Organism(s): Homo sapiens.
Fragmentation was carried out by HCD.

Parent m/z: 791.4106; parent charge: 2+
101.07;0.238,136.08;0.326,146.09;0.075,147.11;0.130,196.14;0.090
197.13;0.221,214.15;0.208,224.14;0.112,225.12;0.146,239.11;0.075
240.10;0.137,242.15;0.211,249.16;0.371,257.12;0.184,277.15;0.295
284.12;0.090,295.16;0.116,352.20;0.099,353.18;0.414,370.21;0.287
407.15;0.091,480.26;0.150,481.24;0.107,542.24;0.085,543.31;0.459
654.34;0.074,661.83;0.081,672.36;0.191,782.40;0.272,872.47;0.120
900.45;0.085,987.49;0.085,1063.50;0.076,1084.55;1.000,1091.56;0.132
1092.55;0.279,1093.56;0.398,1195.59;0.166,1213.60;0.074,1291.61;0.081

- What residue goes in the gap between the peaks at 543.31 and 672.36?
  The spacing of 129.05 matches glutamate (E), whose residue mass is 129.04.

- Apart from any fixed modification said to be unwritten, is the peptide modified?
  No, there is none to report.

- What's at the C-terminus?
  Residue: lysine (K).

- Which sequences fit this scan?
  {"QLQQPDTVEPDAIK": 0.99}

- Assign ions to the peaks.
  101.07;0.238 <a1+>,136.08;0.326 <unknown>,146.09;0.075 <unknown>,147.11;0.130 <y1+>,196.14;0.090 <unknown>
197.13;0.221 <unknown>,214.15;0.208 <a2+>,224.14;0.112 <b2-H2O+>,225.12;0.146 <b2-NH3+>,239.11;0.075 <unknown>
240.10;0.137 <unknown>,242.15;0.211 <b2+>,249.16;0.371 <unknown>,257.12;0.184 <int QQ>,277.15;0.295 <unknown>
284.12;0.090 <int PDA>,295.16;0.116 <unknown>,352.20;0.099 <b3-H2O+>,353.18;0.414 <b3-NH3+>,370.21;0.287 <b3+>
407.15;0.091 <unknown>,480.26;0.150 <b4-H2O+>,481.24;0.107 <b4-NH3+>,542.24;0.085 <int PDTVE>,543.31;0.459 <y5+>
654.34;0.074 <y6-H2O+>,661.83;0.081 <y12-H2O++>,672.36;0.191 <y6+>,782.40;0.272 <parent-H2O++>,872.47;0.120 <y8+>
900.45;0.085 <unknown>,987.49;0.085 <y9+>,1063.50;0.076 <unknown>,1084.55;1.000 <y10+>,1091.56;0.132 <unknown>
1092.55;0.279 <unknown>,1093.56;0.398 <unknown>,1195.59;0.166 <y11-NH3+>,1213.60;0.074 <unknown>,1291.61;0.081 <unknown>

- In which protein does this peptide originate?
  Cadherin-2 (CDH2, P19022), residues 789 to 802.

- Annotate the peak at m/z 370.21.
  It is b3+ at m/z 370.21: the first 3 residues (QLQ), charge 1+.

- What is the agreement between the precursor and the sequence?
  The mass error is +1.3 ppm, as the calculated m/z is 791.4096.